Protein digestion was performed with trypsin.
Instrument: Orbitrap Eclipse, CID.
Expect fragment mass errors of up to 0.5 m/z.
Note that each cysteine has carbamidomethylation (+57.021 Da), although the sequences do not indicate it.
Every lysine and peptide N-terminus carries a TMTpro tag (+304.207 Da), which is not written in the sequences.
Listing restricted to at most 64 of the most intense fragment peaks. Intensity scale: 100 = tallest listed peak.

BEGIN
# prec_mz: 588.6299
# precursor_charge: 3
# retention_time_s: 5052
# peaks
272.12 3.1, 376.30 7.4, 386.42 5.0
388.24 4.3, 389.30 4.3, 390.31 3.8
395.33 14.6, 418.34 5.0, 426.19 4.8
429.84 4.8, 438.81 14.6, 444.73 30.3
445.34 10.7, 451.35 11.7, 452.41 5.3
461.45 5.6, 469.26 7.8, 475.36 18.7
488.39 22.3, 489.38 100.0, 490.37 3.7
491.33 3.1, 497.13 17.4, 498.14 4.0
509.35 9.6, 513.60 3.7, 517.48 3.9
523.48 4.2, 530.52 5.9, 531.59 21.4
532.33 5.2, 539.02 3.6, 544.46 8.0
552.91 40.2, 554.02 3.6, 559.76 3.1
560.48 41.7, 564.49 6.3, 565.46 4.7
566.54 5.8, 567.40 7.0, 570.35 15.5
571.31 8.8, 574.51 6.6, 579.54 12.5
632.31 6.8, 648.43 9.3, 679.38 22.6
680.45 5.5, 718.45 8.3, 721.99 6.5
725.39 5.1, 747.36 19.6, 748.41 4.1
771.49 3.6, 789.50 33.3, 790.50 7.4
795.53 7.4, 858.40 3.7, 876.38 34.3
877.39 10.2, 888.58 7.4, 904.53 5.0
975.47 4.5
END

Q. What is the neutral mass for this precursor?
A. In daltons, 1762.868, from (m/z − 1.00728) × 3.

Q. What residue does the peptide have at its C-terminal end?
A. R, that is, arginine.

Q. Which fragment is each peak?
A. y3 +FM[Oxidation]R 469.26 | y4 +Y 632.31 | y5 +D 747.36 | y6 +E 876.38 | y6++ 438.81 | y7 +V 975.47 | y7++ 488.39 | b4 718.45 | b5 +A 789.50 | b5++ 395.33 | b6 +V 888.58 | b6++ 444.73 | b7++ +E 509.35 | b9++ +DY 648.43 | b10++ +F 721.99 | y6-H2O 858.40 | b5-H2O 771.49 | y5 isotope 748.41 | b5 isotope 790.50 | y6 isotope 877.39

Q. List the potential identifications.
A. WLGGAVEDYFM[Oxidation]R
Estimated confidence: very high